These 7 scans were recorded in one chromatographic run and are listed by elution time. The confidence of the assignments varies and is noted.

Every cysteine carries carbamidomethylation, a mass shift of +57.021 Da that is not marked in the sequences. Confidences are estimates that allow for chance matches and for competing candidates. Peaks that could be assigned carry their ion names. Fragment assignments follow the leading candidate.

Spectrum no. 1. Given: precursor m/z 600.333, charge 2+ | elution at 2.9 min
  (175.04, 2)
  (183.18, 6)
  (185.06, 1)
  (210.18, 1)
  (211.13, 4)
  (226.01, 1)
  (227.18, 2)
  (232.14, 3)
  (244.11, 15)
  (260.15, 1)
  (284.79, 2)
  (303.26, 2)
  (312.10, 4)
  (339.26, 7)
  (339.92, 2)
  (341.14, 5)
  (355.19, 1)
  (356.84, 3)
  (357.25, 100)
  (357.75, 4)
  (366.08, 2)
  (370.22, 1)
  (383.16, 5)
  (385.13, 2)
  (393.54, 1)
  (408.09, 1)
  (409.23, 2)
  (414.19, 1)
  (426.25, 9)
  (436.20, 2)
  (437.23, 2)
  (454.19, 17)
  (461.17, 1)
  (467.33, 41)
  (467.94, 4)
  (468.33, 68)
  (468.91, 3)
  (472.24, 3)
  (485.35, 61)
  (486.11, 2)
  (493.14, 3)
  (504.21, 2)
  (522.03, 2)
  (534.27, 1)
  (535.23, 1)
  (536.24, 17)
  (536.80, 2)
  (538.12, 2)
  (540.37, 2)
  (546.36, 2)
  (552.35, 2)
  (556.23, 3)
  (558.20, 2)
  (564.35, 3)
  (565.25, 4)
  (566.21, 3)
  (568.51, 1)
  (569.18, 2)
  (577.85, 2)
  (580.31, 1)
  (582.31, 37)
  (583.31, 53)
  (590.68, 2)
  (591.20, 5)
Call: not identified
Observed mass: 1198.651 Da

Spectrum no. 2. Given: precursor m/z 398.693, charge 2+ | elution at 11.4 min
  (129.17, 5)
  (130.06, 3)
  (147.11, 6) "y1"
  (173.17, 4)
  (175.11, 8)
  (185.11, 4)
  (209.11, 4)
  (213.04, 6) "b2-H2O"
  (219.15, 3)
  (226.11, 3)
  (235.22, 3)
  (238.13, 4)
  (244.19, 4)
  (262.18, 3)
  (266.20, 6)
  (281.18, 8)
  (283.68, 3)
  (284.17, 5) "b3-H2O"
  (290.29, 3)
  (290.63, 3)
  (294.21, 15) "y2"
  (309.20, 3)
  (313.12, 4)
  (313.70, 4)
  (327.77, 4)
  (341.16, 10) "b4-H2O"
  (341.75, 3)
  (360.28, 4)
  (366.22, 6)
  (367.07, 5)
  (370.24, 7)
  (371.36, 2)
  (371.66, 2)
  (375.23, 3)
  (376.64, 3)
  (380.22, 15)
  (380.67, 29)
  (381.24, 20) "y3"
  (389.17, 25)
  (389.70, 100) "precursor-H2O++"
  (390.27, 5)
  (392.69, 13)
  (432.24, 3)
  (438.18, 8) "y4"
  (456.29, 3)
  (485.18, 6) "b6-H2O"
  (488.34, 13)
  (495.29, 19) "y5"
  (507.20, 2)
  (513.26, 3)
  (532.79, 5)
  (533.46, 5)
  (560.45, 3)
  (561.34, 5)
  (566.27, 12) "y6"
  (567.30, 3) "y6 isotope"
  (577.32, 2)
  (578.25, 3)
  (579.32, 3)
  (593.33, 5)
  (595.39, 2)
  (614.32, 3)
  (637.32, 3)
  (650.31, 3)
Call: ETAGGSFK - 0.95
Bonds covered: 6 of 7 | Observed mass: 795.371 Da

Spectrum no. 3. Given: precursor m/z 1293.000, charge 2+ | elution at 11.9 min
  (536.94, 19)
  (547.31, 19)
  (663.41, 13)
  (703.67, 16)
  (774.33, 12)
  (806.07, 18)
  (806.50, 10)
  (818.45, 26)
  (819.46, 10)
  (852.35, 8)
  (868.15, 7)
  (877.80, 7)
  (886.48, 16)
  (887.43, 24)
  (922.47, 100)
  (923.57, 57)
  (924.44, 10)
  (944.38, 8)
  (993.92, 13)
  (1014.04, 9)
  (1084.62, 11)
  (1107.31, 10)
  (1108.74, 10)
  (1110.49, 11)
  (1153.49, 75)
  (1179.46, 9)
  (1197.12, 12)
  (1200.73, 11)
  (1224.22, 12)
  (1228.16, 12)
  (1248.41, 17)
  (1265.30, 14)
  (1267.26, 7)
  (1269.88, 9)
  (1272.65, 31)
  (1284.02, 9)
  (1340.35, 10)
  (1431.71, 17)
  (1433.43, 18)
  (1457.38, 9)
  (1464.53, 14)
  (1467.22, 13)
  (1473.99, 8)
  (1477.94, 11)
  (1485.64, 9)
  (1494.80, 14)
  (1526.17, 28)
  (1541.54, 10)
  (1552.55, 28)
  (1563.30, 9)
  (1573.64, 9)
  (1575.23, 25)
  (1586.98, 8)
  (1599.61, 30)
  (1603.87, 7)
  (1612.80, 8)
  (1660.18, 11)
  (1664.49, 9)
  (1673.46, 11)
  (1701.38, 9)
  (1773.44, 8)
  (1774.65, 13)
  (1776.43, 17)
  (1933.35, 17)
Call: no reliable match
Observed mass: 2583.985 Da

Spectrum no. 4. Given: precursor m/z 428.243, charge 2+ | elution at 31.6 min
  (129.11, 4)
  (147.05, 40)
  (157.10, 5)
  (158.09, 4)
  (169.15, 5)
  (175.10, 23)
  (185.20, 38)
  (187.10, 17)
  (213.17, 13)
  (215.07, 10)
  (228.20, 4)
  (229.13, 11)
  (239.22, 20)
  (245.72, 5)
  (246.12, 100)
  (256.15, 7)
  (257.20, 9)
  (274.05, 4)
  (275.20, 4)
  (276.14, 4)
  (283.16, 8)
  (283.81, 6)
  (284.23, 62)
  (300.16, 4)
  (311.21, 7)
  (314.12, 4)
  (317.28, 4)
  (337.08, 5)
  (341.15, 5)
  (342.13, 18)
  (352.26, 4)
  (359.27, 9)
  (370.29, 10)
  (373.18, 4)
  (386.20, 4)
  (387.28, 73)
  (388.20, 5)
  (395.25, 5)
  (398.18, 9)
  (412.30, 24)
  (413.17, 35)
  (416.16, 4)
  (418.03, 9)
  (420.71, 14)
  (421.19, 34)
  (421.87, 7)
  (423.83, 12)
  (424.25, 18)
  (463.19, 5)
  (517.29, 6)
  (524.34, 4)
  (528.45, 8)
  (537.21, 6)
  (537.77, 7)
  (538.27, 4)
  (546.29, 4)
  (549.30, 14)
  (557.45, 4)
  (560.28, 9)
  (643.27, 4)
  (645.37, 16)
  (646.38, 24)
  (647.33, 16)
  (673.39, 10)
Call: not identified
Observed mass: 854.471 Da

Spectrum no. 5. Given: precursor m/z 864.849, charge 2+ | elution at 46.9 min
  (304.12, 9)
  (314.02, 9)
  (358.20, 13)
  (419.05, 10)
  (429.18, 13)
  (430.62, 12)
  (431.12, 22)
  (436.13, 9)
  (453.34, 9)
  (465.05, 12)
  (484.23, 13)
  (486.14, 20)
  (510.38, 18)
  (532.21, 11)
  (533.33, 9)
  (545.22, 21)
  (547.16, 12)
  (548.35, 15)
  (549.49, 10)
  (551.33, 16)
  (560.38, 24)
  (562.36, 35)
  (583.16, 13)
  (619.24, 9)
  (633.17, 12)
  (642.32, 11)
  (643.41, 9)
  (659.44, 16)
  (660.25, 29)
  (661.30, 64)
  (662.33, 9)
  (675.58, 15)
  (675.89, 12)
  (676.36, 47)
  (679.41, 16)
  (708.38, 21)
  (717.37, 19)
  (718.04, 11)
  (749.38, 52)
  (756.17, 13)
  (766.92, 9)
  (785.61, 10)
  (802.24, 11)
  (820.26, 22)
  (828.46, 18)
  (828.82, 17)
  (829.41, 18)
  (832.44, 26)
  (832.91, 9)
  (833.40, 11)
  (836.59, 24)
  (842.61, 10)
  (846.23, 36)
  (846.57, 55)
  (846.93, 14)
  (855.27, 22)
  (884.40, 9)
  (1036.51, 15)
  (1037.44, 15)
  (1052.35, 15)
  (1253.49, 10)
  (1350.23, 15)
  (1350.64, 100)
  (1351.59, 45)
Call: no reliable match
Observed mass: 1727.683 Da

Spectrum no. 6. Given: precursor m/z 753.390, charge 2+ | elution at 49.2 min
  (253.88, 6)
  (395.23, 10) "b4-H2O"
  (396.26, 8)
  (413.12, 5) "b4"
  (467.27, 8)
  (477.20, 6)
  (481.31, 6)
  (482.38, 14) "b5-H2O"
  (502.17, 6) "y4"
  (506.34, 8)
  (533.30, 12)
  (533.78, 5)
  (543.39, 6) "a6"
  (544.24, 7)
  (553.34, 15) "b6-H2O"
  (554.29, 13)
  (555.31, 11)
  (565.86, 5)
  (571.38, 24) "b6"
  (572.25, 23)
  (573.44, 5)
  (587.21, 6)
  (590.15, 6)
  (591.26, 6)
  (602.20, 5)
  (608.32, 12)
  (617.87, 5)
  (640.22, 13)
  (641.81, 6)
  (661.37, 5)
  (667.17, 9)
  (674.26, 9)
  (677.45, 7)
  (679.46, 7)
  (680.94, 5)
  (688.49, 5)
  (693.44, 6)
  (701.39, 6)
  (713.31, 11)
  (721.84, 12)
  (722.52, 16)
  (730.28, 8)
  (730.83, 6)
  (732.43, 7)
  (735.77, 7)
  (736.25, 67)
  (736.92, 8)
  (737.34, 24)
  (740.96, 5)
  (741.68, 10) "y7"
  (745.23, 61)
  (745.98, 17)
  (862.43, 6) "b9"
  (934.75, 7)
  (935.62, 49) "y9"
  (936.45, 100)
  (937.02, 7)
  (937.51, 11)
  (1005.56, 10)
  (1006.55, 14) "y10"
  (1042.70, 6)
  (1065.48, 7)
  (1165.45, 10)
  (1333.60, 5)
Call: EVLASAPPPAAPEEK - 0.95
Bonds covered: 6 of 14 | Observed mass: 1504.765 Da

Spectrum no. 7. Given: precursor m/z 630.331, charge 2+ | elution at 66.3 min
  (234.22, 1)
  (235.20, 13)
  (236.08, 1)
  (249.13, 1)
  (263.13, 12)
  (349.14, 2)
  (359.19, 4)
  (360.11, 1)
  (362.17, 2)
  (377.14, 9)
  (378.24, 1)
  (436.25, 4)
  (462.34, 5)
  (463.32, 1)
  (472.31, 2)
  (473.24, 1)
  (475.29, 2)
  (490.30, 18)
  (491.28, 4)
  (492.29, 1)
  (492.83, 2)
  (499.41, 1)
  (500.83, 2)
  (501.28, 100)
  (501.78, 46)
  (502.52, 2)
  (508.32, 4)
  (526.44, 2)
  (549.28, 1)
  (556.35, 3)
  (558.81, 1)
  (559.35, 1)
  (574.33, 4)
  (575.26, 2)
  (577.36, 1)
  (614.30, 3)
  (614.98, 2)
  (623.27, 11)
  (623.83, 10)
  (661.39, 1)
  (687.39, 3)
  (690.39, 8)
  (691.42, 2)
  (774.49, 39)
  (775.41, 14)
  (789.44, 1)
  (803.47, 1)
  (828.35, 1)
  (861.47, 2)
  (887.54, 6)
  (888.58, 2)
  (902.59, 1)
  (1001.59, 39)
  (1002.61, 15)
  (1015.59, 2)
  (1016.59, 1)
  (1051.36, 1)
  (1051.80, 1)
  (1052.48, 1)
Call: unassigned
Observed mass: 1258.647 Da

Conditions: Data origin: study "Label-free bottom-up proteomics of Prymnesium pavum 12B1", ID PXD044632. This one is from Prymnesium parvum. Experimental condition: strain: 12B1; material: lyophilized cell pellet; extract: tryptic peptides (urea/SDS lysate). enzyme=trypsin. Note that the data were acquired on Orbitrap Fusion with CID fragmentation. Fragments were measured at unit resolution, so match them within 0.5 m/z.